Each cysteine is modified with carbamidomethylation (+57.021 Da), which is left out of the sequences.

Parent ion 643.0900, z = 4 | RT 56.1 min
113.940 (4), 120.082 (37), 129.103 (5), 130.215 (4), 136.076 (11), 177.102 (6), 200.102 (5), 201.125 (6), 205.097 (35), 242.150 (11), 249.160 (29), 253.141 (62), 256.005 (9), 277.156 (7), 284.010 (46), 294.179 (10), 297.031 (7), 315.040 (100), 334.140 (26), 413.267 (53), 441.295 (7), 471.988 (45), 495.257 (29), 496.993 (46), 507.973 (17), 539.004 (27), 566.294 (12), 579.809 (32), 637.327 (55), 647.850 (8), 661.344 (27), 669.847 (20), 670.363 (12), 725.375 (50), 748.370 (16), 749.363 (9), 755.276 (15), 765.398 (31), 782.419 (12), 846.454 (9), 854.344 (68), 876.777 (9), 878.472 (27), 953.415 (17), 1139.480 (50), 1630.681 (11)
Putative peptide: LYGFKIHPMAYQLQ[Deamidated]LQAASNFK
ID confidence: leaning, 75%
Other contenders: LYGFKIHPMAYQ[Deamidated]LQLQAASNFK (doubtful, 10%); something unlisted (doubtful, 15%)
Localization is not certain.
Protein match: Casein kinase II subunit beta (CSNK2B, P67870)
Interpreted peaks (top candidate):
113.940 4 ?
120.082 37 imm F
129.103 5 y1-H2O
130.215 4 ?
136.076 11 imm Y
177.102 6 ?
200.102 5 ?
201.125 6 ?
205.097 35 ?
242.150 11 ?
249.160 29 a2
253.141 62 ?
256.005 9 ?
277.156 7 b2
284.010 46 ?
294.179 10 y2
297.031 7 ?
315.040 100 ?
334.140 26 ?
413.267 53 ?
441.295 7 ?
471.988 45 ?
495.257 29 y4
496.993 46 ?
507.973 17 ?
539.004 27 ?
566.294 12 y5
579.809 32 b10++
637.327 55 y6
647.850 8 ?
661.344 27 b11++
669.847 20 ?
670.363 12 ?
725.375 50 b12++
748.370 16 y7-NH3
749.363 9 ?
755.276 15 ?
765.398 31 y7
782.419 12 ?
846.454 9 ?
854.344 68 ?
876.777 9 ?
878.472 27 y8
953.415 17 ?
1139.480 50 ?
1630.681 11 ?

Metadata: Derived from Homo sapiens. The enzyme used for digestion was trypsin. MS/MS fragmentation: HCD.